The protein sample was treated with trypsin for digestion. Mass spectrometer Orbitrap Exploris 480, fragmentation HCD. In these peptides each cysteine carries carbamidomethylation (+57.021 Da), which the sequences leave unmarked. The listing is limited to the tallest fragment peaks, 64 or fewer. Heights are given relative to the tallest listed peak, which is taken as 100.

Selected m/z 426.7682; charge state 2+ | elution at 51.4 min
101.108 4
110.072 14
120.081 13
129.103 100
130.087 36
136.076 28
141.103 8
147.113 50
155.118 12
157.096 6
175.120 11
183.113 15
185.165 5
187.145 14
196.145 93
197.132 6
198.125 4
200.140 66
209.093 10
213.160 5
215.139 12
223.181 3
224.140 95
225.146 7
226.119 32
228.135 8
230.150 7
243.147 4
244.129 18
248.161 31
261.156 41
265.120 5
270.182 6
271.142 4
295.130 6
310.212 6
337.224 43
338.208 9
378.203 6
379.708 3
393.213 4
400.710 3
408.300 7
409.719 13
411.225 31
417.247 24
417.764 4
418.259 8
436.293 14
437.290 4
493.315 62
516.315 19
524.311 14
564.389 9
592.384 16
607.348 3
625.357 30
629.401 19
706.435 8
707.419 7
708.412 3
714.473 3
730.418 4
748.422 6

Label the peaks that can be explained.
101.108  a1
129.103  y1-H2O
130.087  y1-NH3
147.113  y1
243.147  y2-H2O
244.129  y2-NH3
261.156  y2
271.142  internal-GVN
408.300  a4
417.247  y4
417.764  p-H2O^2
418.259  p-NH3^2
436.293  b4
493.315  b5
564.389  a6
592.384  b6

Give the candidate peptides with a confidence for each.
KLPPGVNK
Probability correct: 95%
Runners-up: none in contention

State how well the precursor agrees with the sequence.
Calculated m/z 426.7687 implies an error of -1.2 ppm.

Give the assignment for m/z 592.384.
The ion b6 gives the peak at m/z 592.384; it corresponds to the first 6 residues (KLPPGV), charge 1+.

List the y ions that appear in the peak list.
y1, y2 and y4.